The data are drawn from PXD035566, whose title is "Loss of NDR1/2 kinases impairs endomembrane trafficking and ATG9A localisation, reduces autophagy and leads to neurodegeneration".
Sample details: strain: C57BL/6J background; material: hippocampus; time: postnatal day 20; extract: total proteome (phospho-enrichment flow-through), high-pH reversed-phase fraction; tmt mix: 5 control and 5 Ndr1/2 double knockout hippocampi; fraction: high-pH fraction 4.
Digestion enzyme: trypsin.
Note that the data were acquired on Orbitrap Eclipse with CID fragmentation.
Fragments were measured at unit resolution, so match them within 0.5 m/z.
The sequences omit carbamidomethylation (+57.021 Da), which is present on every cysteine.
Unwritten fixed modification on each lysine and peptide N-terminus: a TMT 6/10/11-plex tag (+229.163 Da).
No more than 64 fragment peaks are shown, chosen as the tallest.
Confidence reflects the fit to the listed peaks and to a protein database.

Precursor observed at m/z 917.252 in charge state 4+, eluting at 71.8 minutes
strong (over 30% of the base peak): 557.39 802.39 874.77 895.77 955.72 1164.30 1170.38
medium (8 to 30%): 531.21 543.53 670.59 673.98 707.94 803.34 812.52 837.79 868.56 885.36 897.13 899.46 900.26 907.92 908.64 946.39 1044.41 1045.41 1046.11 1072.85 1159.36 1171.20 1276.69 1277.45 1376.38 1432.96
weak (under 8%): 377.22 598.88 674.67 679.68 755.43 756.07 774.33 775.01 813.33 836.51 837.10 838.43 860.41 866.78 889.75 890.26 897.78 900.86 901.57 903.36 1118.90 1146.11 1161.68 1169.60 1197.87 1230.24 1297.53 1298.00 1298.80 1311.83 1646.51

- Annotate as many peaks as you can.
  531.21 [y5 or b3] | 557.39 [b6^2] | 670.59 [b8^2] | 802.39 [y8] | 803.34 [y8 13C] | 874.77 [b19^3] | 946.39 [b11^2] | 955.72 [b21^3] | 1044.41 [y10] | 1045.41 [y10 13C] | 1046.11 [y26^3 or b24^3] | 1159.36 [y11] | 1161.68 [b16^2] | 1164.30 [y21^2] | 1277.45 [y23^2] | 1376.38 [b20^2] | 1432.96 [b21^2] | 1646.51 [y17]

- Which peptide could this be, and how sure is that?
  1. SITPQKPEPKPETGSGNADEIPSSVVASR (very high, 99%)

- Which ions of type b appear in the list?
  b6, b8, b11, b16, b19, b20 and b21.

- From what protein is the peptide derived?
  Oligophrenin-1 (Ophn1, Q99J31), residues 751 to 779.

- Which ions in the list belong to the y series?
  y8, y10, y11, y17, y21 and y23.

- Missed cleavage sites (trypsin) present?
  No, none.